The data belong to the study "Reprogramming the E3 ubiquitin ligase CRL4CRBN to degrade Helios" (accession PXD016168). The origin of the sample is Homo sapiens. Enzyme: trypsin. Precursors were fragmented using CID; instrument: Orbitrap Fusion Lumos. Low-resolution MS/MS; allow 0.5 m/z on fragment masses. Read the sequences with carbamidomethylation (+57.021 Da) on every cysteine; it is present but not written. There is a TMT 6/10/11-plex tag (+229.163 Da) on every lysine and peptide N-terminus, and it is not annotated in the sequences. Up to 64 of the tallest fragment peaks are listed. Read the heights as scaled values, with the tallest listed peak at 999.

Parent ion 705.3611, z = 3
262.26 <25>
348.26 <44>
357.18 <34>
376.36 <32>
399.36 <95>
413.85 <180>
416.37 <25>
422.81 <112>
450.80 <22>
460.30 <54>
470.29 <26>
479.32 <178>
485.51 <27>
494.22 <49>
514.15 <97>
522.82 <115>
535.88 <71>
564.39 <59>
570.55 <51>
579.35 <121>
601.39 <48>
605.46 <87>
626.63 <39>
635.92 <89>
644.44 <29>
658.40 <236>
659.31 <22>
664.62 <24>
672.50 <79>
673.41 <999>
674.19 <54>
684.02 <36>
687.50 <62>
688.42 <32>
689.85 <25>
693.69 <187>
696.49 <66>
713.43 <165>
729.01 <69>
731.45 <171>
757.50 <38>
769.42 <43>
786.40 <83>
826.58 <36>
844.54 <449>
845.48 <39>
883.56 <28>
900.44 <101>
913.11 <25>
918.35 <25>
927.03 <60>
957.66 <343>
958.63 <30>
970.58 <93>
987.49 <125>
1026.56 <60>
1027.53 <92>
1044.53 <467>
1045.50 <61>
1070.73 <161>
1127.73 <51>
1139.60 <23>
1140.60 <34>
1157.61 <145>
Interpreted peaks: 262.26 y2 | 399.36 y3 | 601.39 y5 | 658.40 y6 | 786.40 y7 | 900.44 y8 | 450.80 y8++ | 987.49 y9 | 494.22 y9++ | 1044.53 y10 | 522.82 y10++ | 1157.61 y11 | 579.35 y11++ | 635.92 y12++ | 460.30 b2 | 644.44 b4 | 731.45 b5 | 844.54 b6 | 422.81 b6++ | 957.66 b7 | 479.32 b7++ | 1070.73 b8 | 1127.73 b9 | 564.39 b9++ | 729.01 b12++ | 757.50 b13++ | 927.03 b16++ | 970.58 b17++ | 769.42 y7-NH3 | 1027.53 y10-NH3 | 1139.60 y11-H2O | 1140.60 y11-NH3 | 713.43 b5-H2O | 826.58 b6-H2O | 659.31 y6 13C | 845.48 b6 13C | 958.63 b7 13C | 1045.50 y10 13C
Possible peptides:
1. ETPSSILLGSNQGSDHSR, 0.99
PTMs: only the fixed ones
Elemental formula: C84[13C]4H145N26[15N]O33
Precursor mass error: +0.6 ppm
Bonds covered: 14 of 17
Protein's organism: Homo sapiens
Neutral mass: 2113.061 Da